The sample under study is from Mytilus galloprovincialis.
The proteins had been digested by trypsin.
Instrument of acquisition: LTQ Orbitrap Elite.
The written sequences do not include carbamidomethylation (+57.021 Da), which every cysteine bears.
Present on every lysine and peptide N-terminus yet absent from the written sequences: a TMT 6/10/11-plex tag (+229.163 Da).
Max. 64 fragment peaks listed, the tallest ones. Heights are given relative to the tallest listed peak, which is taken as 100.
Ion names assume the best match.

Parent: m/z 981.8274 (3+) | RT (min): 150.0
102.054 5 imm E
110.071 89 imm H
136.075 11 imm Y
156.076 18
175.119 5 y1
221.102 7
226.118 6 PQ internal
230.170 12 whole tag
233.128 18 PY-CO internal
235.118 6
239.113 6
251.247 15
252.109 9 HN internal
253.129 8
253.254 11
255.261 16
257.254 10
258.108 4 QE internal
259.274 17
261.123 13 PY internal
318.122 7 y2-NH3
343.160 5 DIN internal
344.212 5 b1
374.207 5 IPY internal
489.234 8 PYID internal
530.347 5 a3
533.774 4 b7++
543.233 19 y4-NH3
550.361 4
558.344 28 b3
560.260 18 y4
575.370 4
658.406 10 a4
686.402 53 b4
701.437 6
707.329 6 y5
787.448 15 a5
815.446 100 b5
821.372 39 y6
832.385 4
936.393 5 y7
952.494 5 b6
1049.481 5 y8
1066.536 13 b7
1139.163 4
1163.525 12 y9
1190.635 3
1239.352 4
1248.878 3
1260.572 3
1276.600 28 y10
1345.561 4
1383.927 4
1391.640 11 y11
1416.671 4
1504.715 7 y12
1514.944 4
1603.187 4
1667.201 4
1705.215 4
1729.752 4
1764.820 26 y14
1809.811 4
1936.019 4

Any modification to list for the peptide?
No modifications to list.

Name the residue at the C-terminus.
The residue is arginine (R).

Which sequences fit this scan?
1. NTLQEHNIPYIDINLDNFPQCR, probability 0.99

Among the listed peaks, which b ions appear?
b1, b3, b4, b5, b6 and b7.

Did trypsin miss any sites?
The peptide contains none.